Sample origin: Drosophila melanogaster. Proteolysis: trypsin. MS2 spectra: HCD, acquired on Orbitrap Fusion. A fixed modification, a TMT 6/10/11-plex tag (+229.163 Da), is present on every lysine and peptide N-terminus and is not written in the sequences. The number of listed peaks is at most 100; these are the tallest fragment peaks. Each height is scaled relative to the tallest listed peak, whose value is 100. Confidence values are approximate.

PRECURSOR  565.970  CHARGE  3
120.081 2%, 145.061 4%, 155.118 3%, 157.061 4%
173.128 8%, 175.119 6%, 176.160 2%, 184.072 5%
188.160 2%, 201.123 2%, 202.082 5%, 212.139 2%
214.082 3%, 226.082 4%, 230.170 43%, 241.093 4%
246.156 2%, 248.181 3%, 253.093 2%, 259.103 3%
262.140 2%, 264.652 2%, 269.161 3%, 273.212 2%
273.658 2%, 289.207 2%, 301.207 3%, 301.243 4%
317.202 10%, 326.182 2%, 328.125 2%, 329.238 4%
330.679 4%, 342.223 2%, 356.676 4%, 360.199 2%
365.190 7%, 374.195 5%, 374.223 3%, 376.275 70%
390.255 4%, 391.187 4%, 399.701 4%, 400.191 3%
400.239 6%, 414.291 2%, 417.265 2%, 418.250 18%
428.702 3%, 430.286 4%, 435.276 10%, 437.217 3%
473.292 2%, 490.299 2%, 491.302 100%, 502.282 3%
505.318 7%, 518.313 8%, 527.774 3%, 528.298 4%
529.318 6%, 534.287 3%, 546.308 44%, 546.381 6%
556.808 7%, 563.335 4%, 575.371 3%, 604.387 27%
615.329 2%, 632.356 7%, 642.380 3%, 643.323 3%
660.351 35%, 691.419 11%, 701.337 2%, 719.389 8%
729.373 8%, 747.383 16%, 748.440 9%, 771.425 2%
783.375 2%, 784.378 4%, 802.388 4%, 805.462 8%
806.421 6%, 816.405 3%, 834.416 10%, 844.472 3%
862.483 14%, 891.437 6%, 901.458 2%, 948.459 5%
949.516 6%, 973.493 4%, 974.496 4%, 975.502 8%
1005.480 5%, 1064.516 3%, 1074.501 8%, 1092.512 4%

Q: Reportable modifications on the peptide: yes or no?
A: No, none.

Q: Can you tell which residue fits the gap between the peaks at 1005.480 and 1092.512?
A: Here the gap is 87.032, a match for serine (S) with its residue mass of 87.032.

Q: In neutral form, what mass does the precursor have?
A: 1694.888 Da [(m/z − 1.00728) × 3].

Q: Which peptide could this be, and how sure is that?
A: STQNSSGGGSIDK [99%]

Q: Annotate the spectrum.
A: y1 376.275, y2 491.302, y2^2+ 246.156, y3 604.387, y4 691.419, y5 748.440, y6 805.462, y7 862.483, y8 949.516, b1 317.202, b2 418.250, b3 546.308, b4 660.351, b5 747.383, b6 834.416, b7 891.437, b8 948.459, b9 1005.480, b10 1092.512, y2-18 473.292, y7-18 844.472, b2-18 400.239, b3-18 528.298, b4-17 643.323, b5-18 729.373, b6-18 816.405, b10-18 1074.501, a1 289.207, a2 390.255, a3 518.313, a4 632.356, a5 719.389, a6 806.421, a10 1064.516, SG internal 145.061, SI-28 internal 173.128, NS-18 internal 184.072, SI internal 201.123, NS internal 202.082, SGGG internal 259.103, tag ion 230.170

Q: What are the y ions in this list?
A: y1, y2, y3, y4, y5, y6, y7 and y8.

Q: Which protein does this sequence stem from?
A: Protein sarah (sra, Q9XZL8), residues 58 to 70.